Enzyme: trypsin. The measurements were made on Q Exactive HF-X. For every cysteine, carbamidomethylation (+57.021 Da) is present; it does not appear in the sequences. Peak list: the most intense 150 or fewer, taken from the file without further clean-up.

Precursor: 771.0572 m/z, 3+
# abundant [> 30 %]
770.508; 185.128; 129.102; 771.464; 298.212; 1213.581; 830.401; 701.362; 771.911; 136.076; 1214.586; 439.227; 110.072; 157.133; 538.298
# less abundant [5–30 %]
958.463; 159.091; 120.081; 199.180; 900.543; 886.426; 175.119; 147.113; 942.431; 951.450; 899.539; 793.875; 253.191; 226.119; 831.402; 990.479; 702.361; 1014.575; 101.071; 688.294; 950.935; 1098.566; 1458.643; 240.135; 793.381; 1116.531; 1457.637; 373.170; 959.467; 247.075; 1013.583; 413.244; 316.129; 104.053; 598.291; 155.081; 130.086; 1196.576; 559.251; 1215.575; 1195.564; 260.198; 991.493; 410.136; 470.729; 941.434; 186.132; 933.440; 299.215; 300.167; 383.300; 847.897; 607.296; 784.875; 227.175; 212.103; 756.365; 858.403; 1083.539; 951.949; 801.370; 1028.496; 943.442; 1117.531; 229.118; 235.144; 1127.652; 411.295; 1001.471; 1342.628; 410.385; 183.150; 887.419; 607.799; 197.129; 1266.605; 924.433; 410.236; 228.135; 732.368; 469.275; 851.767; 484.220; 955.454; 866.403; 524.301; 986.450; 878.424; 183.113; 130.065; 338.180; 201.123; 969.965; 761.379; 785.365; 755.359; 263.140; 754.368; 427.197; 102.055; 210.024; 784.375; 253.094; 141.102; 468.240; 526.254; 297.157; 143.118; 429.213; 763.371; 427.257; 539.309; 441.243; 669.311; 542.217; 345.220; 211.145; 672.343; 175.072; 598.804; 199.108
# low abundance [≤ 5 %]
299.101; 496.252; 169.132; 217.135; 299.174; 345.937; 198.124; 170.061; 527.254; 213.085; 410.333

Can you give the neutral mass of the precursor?
From (m/z − 1.00728) × 3 we get 2310.150 Da.

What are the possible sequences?
LALIWEKDEPGTQEYVTYR [0.99]

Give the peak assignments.
  175.119 y1
  338.180 y2
  439.227 y3
  538.298 y4
  701.362 y5
  830.401 y6
  958.463 y7
  1116.531 y9
  1213.581 y10
  607.296 y10^2
  1342.628 y11
  1457.637 y12
  793.381 y13^2
  950.935 y15^2
  185.128 b2
  298.212 b3
  411.295 b4
  941.434 y7-17
  470.729 y7-18^2
  1195.564 y10-18
  598.291 y10-18^2
  784.375 y13-18^2
  784.875 y13-17^2
  942.431 y15-17^2
  878.424 b15-18^2
  157.133 a2
  383.300 a4
  155.081 internal-PG
  183.113 internal-VT-18
  199.180 internal-LI-28
  201.123 internal-VT
  227.175 internal-LI
  235.144 internal-YV-28
  263.140 internal-YV
  300.167 internal-IW
  316.129 internal-WE
  373.170 internal-EKD
  429.213 internal-IWE
  559.251 internal-WEKD
  101.071 imm. Q
  102.055 imm. E
  136.076 imm. Y
  159.091 imm. W
  186.132 b2 M+1
  299.215 b3 M+1
  607.799 y10^2 M+1
  702.361 y5 M+1
  831.402 y6 M+1
  959.467 y7 M+1
  1117.531 y9 M+1
  1196.576 y10-18 M+1
  1214.586 y10 M+1
  1458.643 y12 M+1

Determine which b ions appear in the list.
b2, b3 and b4.

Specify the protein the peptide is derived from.
Acetyl-coenzyme A synthetase (DPMN_098068, A0A9D4LBF6, Dreissena polymorpha), residues 117 to 135.

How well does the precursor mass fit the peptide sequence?
The m/z should be 771.0583 in theory, so the error is -1.5 ppm.

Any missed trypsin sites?
n = 1; after K7.